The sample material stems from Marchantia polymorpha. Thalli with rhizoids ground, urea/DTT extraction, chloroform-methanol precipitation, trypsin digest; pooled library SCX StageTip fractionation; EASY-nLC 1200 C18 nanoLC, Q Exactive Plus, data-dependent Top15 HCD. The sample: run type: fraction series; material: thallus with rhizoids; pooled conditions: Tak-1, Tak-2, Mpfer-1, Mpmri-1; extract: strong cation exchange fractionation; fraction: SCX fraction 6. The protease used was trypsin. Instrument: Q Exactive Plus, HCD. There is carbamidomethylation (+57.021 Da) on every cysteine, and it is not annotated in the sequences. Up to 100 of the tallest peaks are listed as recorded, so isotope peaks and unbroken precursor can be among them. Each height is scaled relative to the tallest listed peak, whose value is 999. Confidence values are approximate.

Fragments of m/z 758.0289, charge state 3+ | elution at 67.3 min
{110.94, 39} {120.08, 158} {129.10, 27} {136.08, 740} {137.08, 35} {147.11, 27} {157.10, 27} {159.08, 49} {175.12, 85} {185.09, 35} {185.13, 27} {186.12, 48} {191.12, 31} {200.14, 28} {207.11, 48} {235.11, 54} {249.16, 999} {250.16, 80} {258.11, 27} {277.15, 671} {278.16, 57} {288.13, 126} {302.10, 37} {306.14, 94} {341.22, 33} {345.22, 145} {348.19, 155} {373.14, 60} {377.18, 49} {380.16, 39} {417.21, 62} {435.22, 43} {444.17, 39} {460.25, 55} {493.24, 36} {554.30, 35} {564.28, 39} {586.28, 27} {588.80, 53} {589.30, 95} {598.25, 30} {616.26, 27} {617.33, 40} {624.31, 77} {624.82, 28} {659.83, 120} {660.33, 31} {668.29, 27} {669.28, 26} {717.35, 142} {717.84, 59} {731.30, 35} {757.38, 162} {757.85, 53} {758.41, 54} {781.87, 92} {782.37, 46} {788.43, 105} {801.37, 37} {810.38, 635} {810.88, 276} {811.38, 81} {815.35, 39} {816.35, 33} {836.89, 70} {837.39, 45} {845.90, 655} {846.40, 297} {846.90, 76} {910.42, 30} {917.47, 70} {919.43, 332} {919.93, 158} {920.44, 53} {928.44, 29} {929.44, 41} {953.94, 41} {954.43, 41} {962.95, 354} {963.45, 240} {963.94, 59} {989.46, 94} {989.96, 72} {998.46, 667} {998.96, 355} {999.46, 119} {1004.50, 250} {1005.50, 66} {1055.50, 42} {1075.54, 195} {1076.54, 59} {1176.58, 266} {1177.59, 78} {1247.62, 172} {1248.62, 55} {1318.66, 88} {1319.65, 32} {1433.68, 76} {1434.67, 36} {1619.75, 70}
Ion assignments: a2 at 249.16; immonium Y at 136.08; b2 at 277.15; y20²⁺ at 998.46; y17²⁺ at 845.90; y16²⁺ at 810.38; y20²⁺ isotope at 998.96; y19²⁺ at 962.95; y18²⁺ at 919.43; y17²⁺ isotope at 846.40; y16²⁺ isotope at 810.88; y11 at 1176.58; y9 at 1004.50; y19²⁺ isotope at 963.45; y10 at 1075.54; y12 at 1247.62; y18²⁺ isotope at 919.93; immonium F at 120.08; b3 at 348.19; y3 at 345.22; y14²⁺ at 717.35; int(ASF-H2O) at 288.13; y13²⁺ at 659.83; y20²⁺ 2nd isotope at 999.46; y7 at 788.43; y5 at 589.30; int(ASF) at 306.14; y20-H2O²⁺ at 989.46; y15²⁺ at 781.87; y13 at 1318.66; y1 at 175.12; y16²⁺ 2nd isotope at 811.38; a2 isotope at 250.16; y11 isotope at 1177.59; y12²⁺ at 624.31; y14 at 1433.68; y17²⁺ 2nd isotope at 846.90; y20-H2O²⁺ isotope at 989.96; y17-H2O²⁺ at 836.89; y16 at 1619.75; y8 at 917.47; y9 isotope at 1005.50; b4-H2O at 417.21; int(AGED) at 373.14; y19²⁺ 2nd isotope at 963.94; y10 isotope at 1076.54; b2 isotope at 278.16; y12 isotope at 1248.62; y4 at 460.25; int(SF) at 235.11; y11²⁺ at 588.80; y18²⁺ 2nd isotope at 920.44; int(AS) at 159.08; int(ASFA) at 377.18; int(SF-CO) at 207.11; y15²⁺ isotope at 782.37; y17-H2O²⁺ isotope at 837.39; b4 at 435.22; y19-H2O²⁺ at 953.94; y19-H2O²⁺ isotope at 954.43; b5-H2O at 564.28; int(GED) at 302.10; y16-H2O²⁺ at 801.37; immonium Y isotope at 137.08; y13²⁺ isotope at 660.33; y18-H2O²⁺ at 910.42; int(AK) at 200.14; y12²⁺ isotope at 624.82; int(AGE) at 258.11; int(LA) at 185.13
Proposed sequence: YLASFAGEDAATASEAKEDAVR (prob. 99%)
PTMs: none | Calculated mass: 2271.0655 Da | Bonds covered: 18 of 21 | Measured neutral mass: 2271.065 Da | Stretches of unproven order: Y1-L2, A16-K17, A20-V21